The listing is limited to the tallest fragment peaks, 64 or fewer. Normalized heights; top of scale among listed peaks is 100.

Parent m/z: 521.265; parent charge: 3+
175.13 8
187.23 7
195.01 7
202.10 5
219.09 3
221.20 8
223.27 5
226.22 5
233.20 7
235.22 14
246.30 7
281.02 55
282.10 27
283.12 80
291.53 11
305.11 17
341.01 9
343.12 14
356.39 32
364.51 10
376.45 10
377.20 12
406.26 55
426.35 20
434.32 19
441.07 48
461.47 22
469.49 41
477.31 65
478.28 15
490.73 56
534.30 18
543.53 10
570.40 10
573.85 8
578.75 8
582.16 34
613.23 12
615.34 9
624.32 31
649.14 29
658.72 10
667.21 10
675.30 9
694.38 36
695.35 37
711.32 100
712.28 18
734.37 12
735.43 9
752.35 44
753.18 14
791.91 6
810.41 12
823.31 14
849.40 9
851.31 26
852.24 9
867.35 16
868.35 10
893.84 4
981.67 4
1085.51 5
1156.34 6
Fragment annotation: 175.13 -> y1 +R, 246.30 -> y2 +A, 406.26 -> y3 +C[+57.0215], 477.31 -> y4 +A, 624.32 -> y5 +M[+15.9949], 711.32 -> y6 +S, 356.39 -> y6(2+), 810.41 -> y7 +V, 867.35 -> y8 +G, 434.32 -> y8(2+), 490.73 -> y9(2+) +L, 675.30 -> y13(2+), 582.16 -> b6, 695.35 -> b7 +L, 752.35 -> b8 +G, 377.20 -> b8(2+), 851.31 -> b9 +V, 426.35 -> b9(2+), 1085.51 -> b11 +SM[+15.9949], 543.53 -> b11(2+), 578.75 -> b12(2+) +A, 658.72 -> b13(2+) +C[+57.0215], 694.38 -> b14(2+) +A, 573.85 -> y11-H2O(2+), 195.01 -> b2-H2O, 734.37 -> b8-H2O, 534.30 -> b11-H2O(2+), 469.49 -> b10(2+) or b5, 478.28 -> y4 13C, 712.28 -> y6 13C, 753.18 -> b8 13C, 852.24 -> b9 13C, 868.35 -> y8 13C
Suggested sequence: [+42.0106]-LGANAILGVSM[+15.9949]AC[+57.0215]AR
Reliability: 85%
Elemental formula: C64H112N20O21S2; Calculated mass: 1560.7752 Da; Share of listed intensity explained: 63%; Backbone bonds with an ion: 10 of 14; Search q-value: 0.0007; Source protein: Enolase (eno, P37869); Protein's organism: Bacillus subtilis; Precursor neutral mass: 1560.773 Da; Residues the ladder does not order: L1-G2, A3-I6

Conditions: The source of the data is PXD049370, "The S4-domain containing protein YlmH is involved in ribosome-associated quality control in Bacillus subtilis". The analysed material came from Bacillus subtilis subsp. subtilis str. 168. The sample: strain: 168; material: cells; medium: LB; extract: anti-FLAG affinity pull-down, in-gel tryptic digest. The enzyme used for digestion was trypsin. Spectrometer: Q Exactive Plus. Low-resolution MS/MS; allow 0.5 m/z on fragment masses.